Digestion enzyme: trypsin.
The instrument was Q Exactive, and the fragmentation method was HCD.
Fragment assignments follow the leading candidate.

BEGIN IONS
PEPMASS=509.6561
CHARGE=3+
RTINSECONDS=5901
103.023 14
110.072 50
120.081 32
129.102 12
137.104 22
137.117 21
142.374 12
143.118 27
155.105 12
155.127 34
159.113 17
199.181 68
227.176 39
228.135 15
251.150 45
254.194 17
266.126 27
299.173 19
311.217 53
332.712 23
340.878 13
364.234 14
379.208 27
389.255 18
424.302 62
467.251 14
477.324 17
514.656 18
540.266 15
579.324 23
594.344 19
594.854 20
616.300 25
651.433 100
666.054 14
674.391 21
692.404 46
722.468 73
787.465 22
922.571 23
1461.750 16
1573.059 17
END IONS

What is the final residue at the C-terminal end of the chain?
Lysine (K)

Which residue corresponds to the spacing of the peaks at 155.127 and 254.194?
A gap of 99.067 fits valine (V), residue mass 99.068.

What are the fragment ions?
155.127 -> y1 +K[Label:13C(6)15N(2)] | 254.194 -> y2 +V | 311.217 -> y3 +G | 424.302 -> y4 +I | 651.433 -> y7 +GGI | 722.468 -> y8 +A | 922.571 -> y10 +SL | 594.344 -> y12^2+ +HQ | 227.176 -> b2 +LL | 477.324 -> b4 +IH | 692.404 -> b6 +QS | 137.117 -> y1-18 | 674.391 -> b6-18 | 199.181 -> a2 | 228.135 -> internal-GGI | 251.150 -> internal-IH | 266.126 -> internal-HQ | 299.173 -> internal-LAGG | 364.234 -> internal-LIH | 379.208 -> internal-IHQ | 110.072 -> immonium H

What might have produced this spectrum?
LLIHQSLAGGIIGVK[Label:13C(6)15N(2)] (confidence 0.99)

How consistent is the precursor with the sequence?
Error +1.9 ppm vs. calculated m/z 509.6551.

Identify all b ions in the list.
b2, b4 and b6.

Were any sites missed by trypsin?
It has none.

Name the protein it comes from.
Heterogeneous nuclear ribonucleoprotein K (HNRNPK, P61978), residues 149 to 163.